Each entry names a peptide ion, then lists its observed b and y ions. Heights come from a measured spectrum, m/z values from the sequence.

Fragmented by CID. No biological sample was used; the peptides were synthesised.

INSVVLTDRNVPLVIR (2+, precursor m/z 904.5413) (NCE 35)
288.203 2 y2
315.166 3 b3
387.271 2 y3
414.235 1 b4
483.814 100 y8++
499.785 1 b9++
500.355 2 y4
513.303 2 b5
541.327 3 y9++
556.807 1 b10++
591.851 1 y10++
597.408 34 y5
606.341 2 b11++
626.387 2 b6
648.393 4 y11++
654.867 2 b12++
696.477 12 y6
697.928 7 y12++
711.409 4 b13++
727.435 1 b7
747.462 4 y13++
760.943 2 b14++
790.978 11 y14++
810.520 25 y7
817.485 1 b15++
842.462 5 b8
847.999 4 y15++
966.621 31 y8
998.563 8 b9
1081.648 2 y9
1112.606 9 b10
1182.695 1 y10
1211.674 31 b11
1295.779 1 y11
1308.727 1 b12
1394.848 1 y12
1421.811 7 b13
1493.916 1 y13
1520.880 11 b14
1580.948 1 y14
1633.964 24 b15
1694.991 1 y15

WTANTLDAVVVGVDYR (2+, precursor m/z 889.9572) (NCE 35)
288.134 2 b2
338.182 29 y2
359.171 1 b3
453.209 22 y3
473.214 3 b4
489.274 1 y9++
552.278 8 y4
574.262 4 b5
603.330 1 y11++
609.299 100 y5
687.346 9 b6
708.367 71 y6
746.394 2 y14++
796.918 3 y15++
802.373 11 b7
807.436 83 y7
873.410 7 b8
906.504 27 y8
972.479 17 b9
977.541 25 y9
1071.547 20 b10
1092.568 48 y10
1170.615 24 b11
1205.652 25 y11
1227.637 5 b12
1306.700 10 y12
1326.705 13 b13
1420.743 8 y13
1441.732 7 b14
1491.780 8 y14
1592.828 1 y15
1604.796 2 b15

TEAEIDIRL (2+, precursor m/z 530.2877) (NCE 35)
231.098 47 b2
288.203 15 y2
302.135 15 b3
315.203 3 y5++
401.287 29 y3
415.243 6 y7++
431.177 23 b4
464.740 78 b8++
479.764 3 y8++
516.314 43 y4
544.261 10 b5
629.398 41 y5
659.288 15 b6
758.441 24 y6
772.372 7 b7
829.478 100 y7
928.473 5 b8
958.520 1 y8

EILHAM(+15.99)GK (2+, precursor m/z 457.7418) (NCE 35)
147.113 10 y1
204.134 9 y2
243.134 35 b2
247.142 2 b4++
280.136 35 y5++
336.679 100 y6++
351.170 15 y3
356.178 13 b6++
356.218 13 b3
384.689 9 b7++
393.221 20 y7++
422.207 76 y4
493.277 15 b4
559.266 75 y5
564.314 11 b5
672.350 94 y6
711.349 11 b6
768.371 17 b7
785.434 7 y7

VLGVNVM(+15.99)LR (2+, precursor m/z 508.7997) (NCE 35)
175.119 2 y1
213.160 20 b2
267.657 1 y4++
270.181 10 b3
288.203 4 y2
324.679 2 y5++
369.250 11 b4
374.213 1 y6++
402.723 7 y7++
435.238 16 y3
459.266 20 y8++
483.293 4 b5
534.307 10 y4
582.361 4 b6
648.350 54 y5
729.396 2 b7
747.418 7 y6
804.440 100 y7
842.480 2 b8
917.524 2 y8

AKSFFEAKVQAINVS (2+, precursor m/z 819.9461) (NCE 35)
287.171 1 b3
319.161 2 y3
391.198 1 b7++
432.245 2 y4
434.240 2 b4
455.245 1 b8++
465.274 1 y9++
503.282 2 y5
529.796 1 y10++
568.809 1 b10++
581.308 7 b5
603.330 2 y11++
604.327 4 b11++
631.341 7 y6
660.869 29 b12++
710.351 24 b6
717.891 31 b13++
720.380 1 y13++
730.409 4 y7
767.425 100 b14++
781.388 17 b7
784.428 3 y14++
858.504 8 y8
909.483 12 b8
929.541 11 y9
1008.551 20 b9
1058.584 8 y10
1136.610 20 b10
1205.652 6 y11
1207.647 11 b11
1320.731 30 b12
1352.721 4 y12
1434.774 1 b13
1439.753 9 y13

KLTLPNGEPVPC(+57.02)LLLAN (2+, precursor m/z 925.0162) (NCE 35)
317.182 2 y3
343.234 1 b3
427.243 1 b8++
430.266 2 y4
456.318 14 b4
525.303 1 b10++
543.350 1 y5
553.371 1 b5
573.830 1 b11++
653.845 1 b12++
667.414 2 b6
703.381 1 y6
710.387 6 b13++
724.435 2 b7
766.929 22 b14++
800.433 65 y7
823.471 50 b15++
853.478 31 b8
858.990 83 b16++
899.502 1 y8
950.531 1 b9
996.555 18 y9
1049.599 100 b10
1125.597 2 y10
1146.652 1 b11
1182.619 2 y11
1296.662 1 y12
1306.682 5 b12
1393.714 18 y13
1419.766 10 b13
1506.798 2 y14
1532.850 15 b14
1607.846 1 y15
1645.935 2 b15
1716.972 1 b16
1720.930 1 y16

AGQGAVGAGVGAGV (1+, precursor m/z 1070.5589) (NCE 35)
303.166 1 y4
314.146 2 b4
385.183 5 b5
402.235 1 y5
459.256 6 y6
484.251 8 b6
530.293 9 y7
541.273 8 b7
587.315 63 y8
612.310 23 b8
669.331 16 b9
686.383 33 y9
757.420 6 y10
768.400 82 b10
814.442 13 y11
825.421 24 b11
896.458 100 b12
942.500 10 y12
953.480 39 b13
999.522 2 y13

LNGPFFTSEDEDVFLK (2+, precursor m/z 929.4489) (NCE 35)
260.197 1 y2
285.156 1 b3
382.208 1 b4
407.265 15 y3
506.334 11 y4
529.277 3 b5
541.256 1 y9++
621.361 6 y5
665.314 1 y11++
676.345 6 b6
738.848 1 y12++
750.403 11 y6
777.393 3 b7
787.375 60 y13++
815.885 59 y14++
864.425 4 b8
865.430 20 y7
872.907 15 y15++
993.468 2 b9
994.473 16 y8
1081.505 62 y9
1108.495 4 b10
1182.552 100 y10
1237.537 1 b11
1329.621 36 y11
1352.564 7 b12
1451.633 7 b13
1476.689 4 y12
1573.742 6 y13
1598.701 3 b14
1630.764 7 y14
1711.785 3 b15
1744.807 1 y15

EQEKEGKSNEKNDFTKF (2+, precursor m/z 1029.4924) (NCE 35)
294.181 2 y2
387.151 2 b3
395.229 4 y3
515.246 1 b4
542.297 19 y4
580.265 1 b10++
644.289 8 b5
644.312 8 b11++
657.324 5 y5
701.310 4 b6
701.334 4 b12++
707.852 1 y12++
758.847 3 b13++
771.367 13 y6
772.373 3 y13++
829.405 11 b7
832.382 5 b14++
836.420 24 y14++
882.905 20 b15++
899.462 20 y7
900.942 10 y15++
916.437 2 b8
946.953 100 b16++
964.971 12 y16++
1028.505 1 y8
1030.480 1 b9
1142.548 11 y9
1159.523 10 b10
1229.580 31 y10
1287.618 9 b11
1357.675 5 y11
1401.661 3 b12
1414.696 28 y12
1516.687 23 b13
1543.739 12 y13
1663.756 7 b14
1671.834 2 y14
1764.803 5 b15
1800.876 1 y15